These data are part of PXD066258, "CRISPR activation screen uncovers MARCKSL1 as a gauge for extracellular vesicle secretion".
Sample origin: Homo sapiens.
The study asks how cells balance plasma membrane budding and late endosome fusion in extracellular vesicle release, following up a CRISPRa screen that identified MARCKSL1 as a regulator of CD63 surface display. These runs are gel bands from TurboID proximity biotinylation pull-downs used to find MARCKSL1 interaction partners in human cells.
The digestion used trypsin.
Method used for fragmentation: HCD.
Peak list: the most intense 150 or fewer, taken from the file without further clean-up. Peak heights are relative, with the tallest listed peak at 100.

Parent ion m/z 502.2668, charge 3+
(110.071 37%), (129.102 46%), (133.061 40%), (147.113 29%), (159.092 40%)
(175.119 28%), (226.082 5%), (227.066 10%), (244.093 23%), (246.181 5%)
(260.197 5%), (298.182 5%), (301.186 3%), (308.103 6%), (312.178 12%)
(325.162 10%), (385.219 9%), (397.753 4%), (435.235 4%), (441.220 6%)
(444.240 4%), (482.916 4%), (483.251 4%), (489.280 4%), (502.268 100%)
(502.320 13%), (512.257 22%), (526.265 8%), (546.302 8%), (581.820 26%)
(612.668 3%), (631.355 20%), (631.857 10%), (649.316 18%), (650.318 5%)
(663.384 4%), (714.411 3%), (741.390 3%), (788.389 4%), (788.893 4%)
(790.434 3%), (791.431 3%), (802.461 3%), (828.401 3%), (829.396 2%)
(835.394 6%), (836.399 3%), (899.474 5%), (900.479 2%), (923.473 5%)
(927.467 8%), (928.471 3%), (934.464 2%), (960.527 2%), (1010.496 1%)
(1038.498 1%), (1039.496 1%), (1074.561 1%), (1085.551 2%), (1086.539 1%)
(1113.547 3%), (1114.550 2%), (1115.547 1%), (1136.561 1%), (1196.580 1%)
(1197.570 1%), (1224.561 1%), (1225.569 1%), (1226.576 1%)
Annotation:
  175.119 y1
  489.280 y8(2+)
  546.302 y9(2+)
  581.820 y10(2+)
  631.355 y11(2+)
  244.093 b2
  802.461 y6-17
  960.527 y8-17
  1074.561 y9-17
  226.082 b2-18
  227.066 b2-17
  502.268 prec(3+)
  385.219 int(VER)
  631.857 y11(2+) iso1
Suggested sequence: DQVANSAFVERLR (high, 90%)
Molecular formula: C64H105N21O21
Theoretical neutral mass: 1503.7794 Da
Precursor error: -0.5 ppm
Share of listed intensity explained: 37%
Bond coverage: 5 of 12
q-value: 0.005
Protein's organism: Homo sapiens
Stretches of unproven order: D1-Q2, S6-L12